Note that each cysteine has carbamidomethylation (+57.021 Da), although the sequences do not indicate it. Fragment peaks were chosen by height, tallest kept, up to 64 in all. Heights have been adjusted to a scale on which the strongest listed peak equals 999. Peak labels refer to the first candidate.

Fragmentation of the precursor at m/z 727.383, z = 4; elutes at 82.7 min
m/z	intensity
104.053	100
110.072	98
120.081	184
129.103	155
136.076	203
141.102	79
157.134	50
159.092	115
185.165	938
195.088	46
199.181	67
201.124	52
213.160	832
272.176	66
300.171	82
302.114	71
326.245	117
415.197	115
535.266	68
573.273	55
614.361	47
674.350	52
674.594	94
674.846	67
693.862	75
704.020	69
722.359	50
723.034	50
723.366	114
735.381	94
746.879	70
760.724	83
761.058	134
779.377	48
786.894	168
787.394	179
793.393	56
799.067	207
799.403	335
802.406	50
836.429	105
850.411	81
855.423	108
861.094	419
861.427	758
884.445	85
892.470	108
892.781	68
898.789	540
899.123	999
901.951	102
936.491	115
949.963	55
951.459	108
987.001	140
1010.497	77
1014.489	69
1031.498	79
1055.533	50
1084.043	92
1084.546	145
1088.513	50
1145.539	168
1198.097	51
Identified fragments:
535.266	y4
735.381	y6 +TV
850.411	y7 +D
951.459	y8 +T
1088.513	y9 +H
1145.539	y10 +G
573.273	y10²⁺
693.862	y12²⁺ +LK
786.894	y14²⁺ +GE
836.429	y15²⁺ +V
901.951	y16²⁺ +M
987.001	y18²⁺ +GL
1055.533	y19²⁺ +H
704.020	y19³⁺
1084.043	y20²⁺ +G
723.034	y20³⁺
760.724	y21³⁺ +I
1198.097	y22²⁺ +D
799.067	y22³⁺
861.094	y23³⁺ +W
898.789	y24³⁺ +L
936.491	y25³⁺ +L
213.160	b2 +VL
326.245	b3 +L
185.165	a2
195.088	int(GH)
201.124	int(TV)
272.176	int(LW-CO)
300.171	int(LW)
302.114	int(WD)
415.197	int(LWD)
104.053	immonium M
110.072	immonium H
159.092	immonium W
723.366	y20³⁺ iso1
761.058	y21³⁺ iso1
787.394	y14²⁺ iso1
799.403	y22³⁺ iso1
861.427	y23³⁺ iso1
899.123	y24³⁺ iso1
1084.546	y20²⁺ iso1
Leading candidate: VLLWDIGHGLMVGELKGHTDTVCSLR
Confidence: confident
Formula: C128H208N36O37S2
Cleavages seen: 18 of 25
Measured neutral mass: 2905.503 Da
Order not shown by the fragments: G9-L10, G13-E14, L15-K16, T21-V22, C23-R26

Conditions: Sample species: Homo sapiens. The sample: extract: whole proteome; method: triplex SILAC (light/medium/heavy), basic reversed-phase fractionation, Q Exactive; silac mix: light DMSO, medium lenalidomide 1 uM, heavy lenalidomide 10 uM; fraction: 10. The digestion used trypsin. Fragmentation | HCD.